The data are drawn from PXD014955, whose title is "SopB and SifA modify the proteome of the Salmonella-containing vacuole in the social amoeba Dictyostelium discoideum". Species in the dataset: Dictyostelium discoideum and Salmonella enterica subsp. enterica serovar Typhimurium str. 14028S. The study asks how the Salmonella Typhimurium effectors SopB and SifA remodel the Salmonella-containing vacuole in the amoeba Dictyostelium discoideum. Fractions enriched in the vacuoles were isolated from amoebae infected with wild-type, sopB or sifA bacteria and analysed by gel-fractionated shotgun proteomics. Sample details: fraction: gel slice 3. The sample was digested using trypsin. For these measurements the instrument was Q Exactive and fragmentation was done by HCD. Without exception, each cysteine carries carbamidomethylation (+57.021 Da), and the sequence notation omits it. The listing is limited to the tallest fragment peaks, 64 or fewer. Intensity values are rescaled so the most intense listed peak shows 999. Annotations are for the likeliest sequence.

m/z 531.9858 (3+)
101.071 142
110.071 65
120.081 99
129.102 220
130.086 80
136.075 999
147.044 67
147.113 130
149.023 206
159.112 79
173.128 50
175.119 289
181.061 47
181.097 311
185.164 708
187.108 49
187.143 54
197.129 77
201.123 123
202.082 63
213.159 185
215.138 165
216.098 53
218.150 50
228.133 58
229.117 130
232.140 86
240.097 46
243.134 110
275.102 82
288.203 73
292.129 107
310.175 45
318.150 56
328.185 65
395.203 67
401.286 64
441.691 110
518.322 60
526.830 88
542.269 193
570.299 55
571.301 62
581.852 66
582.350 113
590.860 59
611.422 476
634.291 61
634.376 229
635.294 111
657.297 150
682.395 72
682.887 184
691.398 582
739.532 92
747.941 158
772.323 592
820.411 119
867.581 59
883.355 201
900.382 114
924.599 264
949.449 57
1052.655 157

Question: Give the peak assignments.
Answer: 175.119 y1+ +R, 288.203 y2+ +L, 401.286 y3+ +L, 611.422 y5+ +PI, 867.581 y7+ +QK, 924.599 y8+ +G, 1052.655 y9+ +Q, 526.830 y9++, 590.860 y10++ +Q, 634.376 y11++ +S, 691.398 y12++ +N, 747.941 y13++ +L, 213.159 b2+ +VL, 518.322 y9-NH3++, 582.350 y10-NH3++, 682.395 y12-H2O++, 682.887 y12-NH3++, 310.175 b3-NH3+, 185.164 a2+, 202.082 int. NS, 216.098 int. SQ, 228.133 int. LN, 101.071 imm(Q)

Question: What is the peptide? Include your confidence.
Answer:
#1 VLNSQQGQKPILLR, probability 0.99

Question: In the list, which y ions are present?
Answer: y1, y2, y3, y5, y7, y8, y9, y10, y11, y12 and y13.

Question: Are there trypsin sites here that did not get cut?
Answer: None present.

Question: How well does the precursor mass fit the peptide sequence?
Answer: The m/z calculates to 531.9860, so the error is -0.4 ppm.

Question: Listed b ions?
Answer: b2.